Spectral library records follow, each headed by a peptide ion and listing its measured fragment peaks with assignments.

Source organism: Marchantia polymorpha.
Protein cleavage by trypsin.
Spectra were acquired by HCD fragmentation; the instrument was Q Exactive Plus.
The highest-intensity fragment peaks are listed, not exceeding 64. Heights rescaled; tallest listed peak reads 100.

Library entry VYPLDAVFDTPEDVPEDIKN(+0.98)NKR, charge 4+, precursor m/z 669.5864
119.081  37
120.081  69 "Imm-F"
129.102  27
136.075  83 "Imm-Y"
147.113  16
159.091  14
169.133  9
175.119  31 "y1"
183.149  29 "internal PL-CO"
187.144  8
195.076  16
199.107  16 "internal TP"
211.143  16 "internal PL"
227.102  19 "internal PE"
230.113  43
235.143  97 "a2"
263.102  28 "internal FD"
263.138  33 "b2"
283.103  15
286.139  10 "internal DAV"
303.214  8 "y2"
326.170  46 "internal PLD"
333.192  16
342.129  55 "internal PED"
387.234  26 "y6 2+"
397.207  43 "internal PLDA"
413.202  17
417.255  25 "y3"
441.197  26 "internal PEDV"
468.280  13
496.275  41 "internal PLDAV"
518.929  100 "y13 3+"
532.282  34 "y4"
545.196  12
552.611  10 "y14 3+"
557.795  69 "y9 2+"
584.321  17
599.548  12
599.798  15
607.330  26 "y10 2+"
643.334  15
659.340  20 "b6"
660.378  13 "y5"
664.843  24 "y11 2+"
717.369  12
720.359  9 "y12-H2O 2+"
729.362  27 "y12 2+"
758.386  28
773.465  12 "y6"
773.909  10
777.889  99 "y13 2+"
780.437  36
824.435  21
828.414  14 "y14 2+"
876.920  10 "y15-H2O 2+"
879.951  15
885.926  13 "y15 2+"
888.473  17
888.955  57
944.474  11
950.455  10 "y16-H2O 2+"
959.462  19 "y16 2+"
990.528  10
1114.581  62 "y9"
Probability: 0.90
Runners-up: VYPLDAVFDTPEDVPEDIKNN(+0.98)KR, 0.10